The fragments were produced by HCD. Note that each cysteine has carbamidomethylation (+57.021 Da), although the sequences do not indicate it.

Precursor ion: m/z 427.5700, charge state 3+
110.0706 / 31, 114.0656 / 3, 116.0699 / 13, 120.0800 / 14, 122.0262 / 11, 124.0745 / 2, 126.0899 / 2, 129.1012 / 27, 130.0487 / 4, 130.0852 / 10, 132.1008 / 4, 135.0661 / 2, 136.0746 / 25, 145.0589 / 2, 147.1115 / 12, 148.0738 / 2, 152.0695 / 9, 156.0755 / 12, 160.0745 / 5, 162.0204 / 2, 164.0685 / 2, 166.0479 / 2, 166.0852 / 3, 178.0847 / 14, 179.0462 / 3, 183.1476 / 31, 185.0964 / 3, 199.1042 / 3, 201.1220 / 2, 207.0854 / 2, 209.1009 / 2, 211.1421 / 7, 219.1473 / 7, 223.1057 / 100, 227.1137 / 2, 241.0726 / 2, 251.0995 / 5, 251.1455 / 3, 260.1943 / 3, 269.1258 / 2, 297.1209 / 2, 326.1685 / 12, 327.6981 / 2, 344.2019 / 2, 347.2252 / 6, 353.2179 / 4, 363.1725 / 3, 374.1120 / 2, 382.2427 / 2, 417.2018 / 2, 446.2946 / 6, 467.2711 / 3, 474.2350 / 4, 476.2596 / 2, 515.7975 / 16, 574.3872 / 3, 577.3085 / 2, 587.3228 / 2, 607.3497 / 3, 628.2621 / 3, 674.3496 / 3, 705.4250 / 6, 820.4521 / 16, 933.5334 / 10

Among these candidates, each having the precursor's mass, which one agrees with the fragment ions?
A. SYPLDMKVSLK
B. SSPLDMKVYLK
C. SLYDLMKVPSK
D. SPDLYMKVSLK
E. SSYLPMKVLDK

A, that is, SYPLDMKVSLK.

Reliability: almost certain, 99%
Ions assigned:
y1	147.1115
y2	260.1943
y3	347.2252
y4	446.2946
y5	574.3872
y6	705.4250
y6^2	353.2179
y7	820.4521
y8	933.5334
y8^2	467.2711
y9^2	515.7975
y9^3	344.2019
b2	251.0995
y1-H2O	129.1012
y1-NH3	130.0852
a2	223.1057
internal-PL-CO	183.1476
internal-SL	201.1220
internal-PL	211.1421
internal-PLD	326.1685
internal-DMKV	474.2350
Imm-Y	136.0746